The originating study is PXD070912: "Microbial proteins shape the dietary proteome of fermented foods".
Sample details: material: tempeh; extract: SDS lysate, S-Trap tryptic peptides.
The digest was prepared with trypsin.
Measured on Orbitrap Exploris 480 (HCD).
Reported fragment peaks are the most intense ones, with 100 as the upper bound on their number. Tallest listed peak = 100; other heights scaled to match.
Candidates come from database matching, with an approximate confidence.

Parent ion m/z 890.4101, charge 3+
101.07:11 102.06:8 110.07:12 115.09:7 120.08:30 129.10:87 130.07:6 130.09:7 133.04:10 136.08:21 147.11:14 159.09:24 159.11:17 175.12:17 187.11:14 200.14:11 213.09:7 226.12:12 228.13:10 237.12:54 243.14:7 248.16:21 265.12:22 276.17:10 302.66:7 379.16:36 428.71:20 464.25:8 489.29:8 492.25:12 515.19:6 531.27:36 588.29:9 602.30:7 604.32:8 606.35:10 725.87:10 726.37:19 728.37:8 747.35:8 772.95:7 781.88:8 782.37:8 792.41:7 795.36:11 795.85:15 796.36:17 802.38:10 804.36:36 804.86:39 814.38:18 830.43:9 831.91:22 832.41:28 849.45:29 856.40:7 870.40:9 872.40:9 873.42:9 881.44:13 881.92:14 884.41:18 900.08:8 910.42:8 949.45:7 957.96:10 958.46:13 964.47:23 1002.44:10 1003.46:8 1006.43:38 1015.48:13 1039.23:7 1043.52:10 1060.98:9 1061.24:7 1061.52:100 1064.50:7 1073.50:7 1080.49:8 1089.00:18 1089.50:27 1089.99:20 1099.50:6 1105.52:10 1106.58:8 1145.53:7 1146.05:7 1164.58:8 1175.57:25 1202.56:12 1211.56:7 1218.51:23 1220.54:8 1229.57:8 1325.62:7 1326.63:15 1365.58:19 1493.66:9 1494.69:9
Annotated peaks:
mz,ion
1061.52,y10
129.10,y1-H2O
237.12,a2
804.86,b13²⁺+i
1006.43,b8
379.16,b3
804.36,b13²⁺
531.27,y10²⁺
120.08,imm. F
849.45,y8
832.41,y8-NH3
1089.50,y19²⁺+i
1175.57,y11
159.09,imm. W
1218.51,b10
964.47,y9
831.91,y15²⁺
265.12,b2
248.16,y2
136.08,imm. Y
1365.58,b11
726.37,y13²⁺+i
1089.00,y19²⁺
884.41,precursor-NH3³⁺
796.36,b13-NH3²⁺+i
795.85,b13-NH3²⁺
147.11,y1
958.46,y17²⁺+i
1015.48,y18²⁺
1202.56,y21²⁺
110.07,imm. H
492.25,b4
795.36,b13-H2O²⁺
200.14,int. NI-CO
957.96,y17²⁺
725.87,y13²⁺
606.35,y6
276.17,int. FK
1043.52,y10-H2O
228.13,int. NI
588.29,y11²⁺
1493.66,b12
1080.49,y19-NH3²⁺
747.35,b12²⁺
464.25,a4
910.42,b15²⁺
792.41,y7
130.09,y1-NH3
1145.53,y20²⁺
949.45,y17-NH3²⁺
602.30,int. PDFKN
856.40,y22³⁺
213.09,int. DP
515.19,int. FDHD
Sequence: TYNIFDHDPDFKNPN(+0.98)GWSTAVTK via the M+1 peak (confidence 90%)
Intensity explained: 71%; Bonds covered: 17 of 22; Order taken from the database: H7-D8, P9-D10, S18-V21